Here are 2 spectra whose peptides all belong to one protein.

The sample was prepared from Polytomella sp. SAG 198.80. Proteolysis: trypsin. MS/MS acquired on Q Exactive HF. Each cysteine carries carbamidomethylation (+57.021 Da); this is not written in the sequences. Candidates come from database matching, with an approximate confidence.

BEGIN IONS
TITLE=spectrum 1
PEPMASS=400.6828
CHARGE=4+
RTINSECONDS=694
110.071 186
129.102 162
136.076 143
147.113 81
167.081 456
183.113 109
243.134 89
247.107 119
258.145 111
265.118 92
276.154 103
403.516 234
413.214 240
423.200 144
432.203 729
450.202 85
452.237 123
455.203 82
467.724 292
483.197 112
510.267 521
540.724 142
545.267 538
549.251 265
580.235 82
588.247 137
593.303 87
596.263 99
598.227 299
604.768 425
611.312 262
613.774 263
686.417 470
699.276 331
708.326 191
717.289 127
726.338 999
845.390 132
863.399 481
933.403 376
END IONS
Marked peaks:
ion	m/z
y6	726.338
y7 2+	432.203
y4	510.267
y7	863.399
y10-H2O 2+	604.768
y8 2+	467.724
y9 2+	549.251
y10 2+	613.774
y5	611.312
y3	413.214
y6-H2O	708.326
H immonium	110.071
y1-H2O	129.102
y7-H2O 2+	423.200
Y immonium	136.076
y7-H2O	845.390
y2-H2O	258.145
y2	276.154
internal-LE	243.134
y5-H2O	593.303
y1	147.113
Proposed peptide: EMLEYAHDTPHEK - confident, 99%

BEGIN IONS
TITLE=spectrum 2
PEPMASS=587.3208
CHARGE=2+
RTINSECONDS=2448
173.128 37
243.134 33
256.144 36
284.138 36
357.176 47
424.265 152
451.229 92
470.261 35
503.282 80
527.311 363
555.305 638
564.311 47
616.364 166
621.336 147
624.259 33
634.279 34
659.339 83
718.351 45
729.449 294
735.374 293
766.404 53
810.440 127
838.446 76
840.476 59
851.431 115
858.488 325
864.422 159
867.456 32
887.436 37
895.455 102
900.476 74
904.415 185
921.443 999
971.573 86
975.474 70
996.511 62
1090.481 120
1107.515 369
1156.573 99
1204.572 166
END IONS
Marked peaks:
ion	m/z
y7	858.488
y6	729.449
y5	616.364
y8	971.573
y4	503.282
y7-H2O	840.476
Proposed peptide: SDLEILNELK - confident, 99%

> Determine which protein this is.
26S proteasome regulatory subunit RPN2 C-terminal domain-containing protein (PPAR00522_LOCUS12300, A0A7S0UZK3, Polytomella parva).

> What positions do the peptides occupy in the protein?
SDLEILNELK (265-274), EMLEYAHDTPHEK (457-469).

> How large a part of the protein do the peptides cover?
Covered: 23 of 793 residues = 3%.